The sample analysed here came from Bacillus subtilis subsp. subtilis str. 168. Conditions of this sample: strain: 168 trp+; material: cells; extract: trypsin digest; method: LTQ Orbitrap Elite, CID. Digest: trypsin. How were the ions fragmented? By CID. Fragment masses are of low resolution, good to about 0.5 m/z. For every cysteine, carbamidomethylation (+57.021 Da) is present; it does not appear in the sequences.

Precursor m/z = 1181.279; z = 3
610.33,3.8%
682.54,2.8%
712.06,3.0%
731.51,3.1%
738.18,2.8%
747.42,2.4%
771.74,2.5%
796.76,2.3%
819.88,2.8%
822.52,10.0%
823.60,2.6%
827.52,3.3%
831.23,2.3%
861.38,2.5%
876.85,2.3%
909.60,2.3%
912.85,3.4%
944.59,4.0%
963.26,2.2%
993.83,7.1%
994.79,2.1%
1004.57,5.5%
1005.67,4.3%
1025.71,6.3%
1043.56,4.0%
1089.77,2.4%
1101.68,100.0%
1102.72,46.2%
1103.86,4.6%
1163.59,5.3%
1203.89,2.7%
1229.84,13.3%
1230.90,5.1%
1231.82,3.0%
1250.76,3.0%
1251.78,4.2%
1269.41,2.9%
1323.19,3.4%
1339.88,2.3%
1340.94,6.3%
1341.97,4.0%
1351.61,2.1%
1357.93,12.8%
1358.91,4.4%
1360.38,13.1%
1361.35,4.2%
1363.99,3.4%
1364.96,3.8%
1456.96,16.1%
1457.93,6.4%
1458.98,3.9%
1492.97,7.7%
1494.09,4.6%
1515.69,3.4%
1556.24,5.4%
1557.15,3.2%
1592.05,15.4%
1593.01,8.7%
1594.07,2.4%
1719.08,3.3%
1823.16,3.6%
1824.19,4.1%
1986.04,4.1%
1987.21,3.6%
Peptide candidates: {"AVVLARPDEQGN(deam)LEVCAYVVQKPGSEFAPAGLR": "moderate", "AVVLARPDEQ(deam)GNLEVCAYVVQKPGSEFAPAGLR": "very low"}
The fragments leave the site open.
Peaks accounted for for the leading candidate:
610.33,3.8% [?]
682.54,2.8% [?]
712.06,3.0% [?]
731.51,3.1% [y7]
738.18,2.8% [?]
747.42,2.4% [?]
771.74,2.5% [?]
796.76,2.3% [?]
819.88,2.8% [?]
822.52,10.0% [b8]
823.60,2.6% [b8 iso1]
827.52,3.3% [?]
831.23,2.3% [?]
861.38,2.5% [?]
876.85,2.3% [?]
909.60,2.3% [?]
912.85,3.4% [b17²⁺]
944.59,4.0% [?]
963.26,2.2% [?]
993.83,7.1% [?]
994.79,2.1% [?]
1004.57,5.5% [?]
1005.67,4.3% [?]
1025.71,6.3% [?]
1043.56,4.0% [?]
1089.77,2.4% [y20²⁺]
1101.68,100.0% [y11]
1102.72,46.2% [y11 iso1]
1103.86,4.6% [?]
1163.59,5.3% [?]
1203.89,2.7% [y22²⁺]
1229.84,13.3% [y12]
1230.90,5.1% [y12 iso1]
1231.82,3.0% [?]
1250.76,3.0% [?]
1251.78,4.2% [b12]
1269.41,2.9% [?]
1323.19,3.4% [?]
1339.88,2.3% [y13-H2O]
1340.94,6.3% [y13-NH3]
1341.97,4.0% [?]
1351.61,2.1% [?]
1357.93,12.8% [y13]
1358.91,4.4% [y13 iso1]
1360.38,13.1% [y25²⁺]
1361.35,4.2% [?]
1363.99,3.4% [?]
1364.96,3.8% [b13]
1456.96,16.1% [y14]
1457.93,6.4% [?]
1458.98,3.9% [?]
1492.97,7.7% [?]
1494.09,4.6% [?]
1515.69,3.4% [?]
1556.24,5.4% [?]
1557.15,3.2% [?]
1592.05,15.4% [?]
1593.01,8.7% [?]
1594.07,2.4% [?]
1719.08,3.3% [y16]
1823.16,3.6% [?]
1824.19,4.1% [?]
1986.04,4.1% [?]
1987.21,3.6% [?]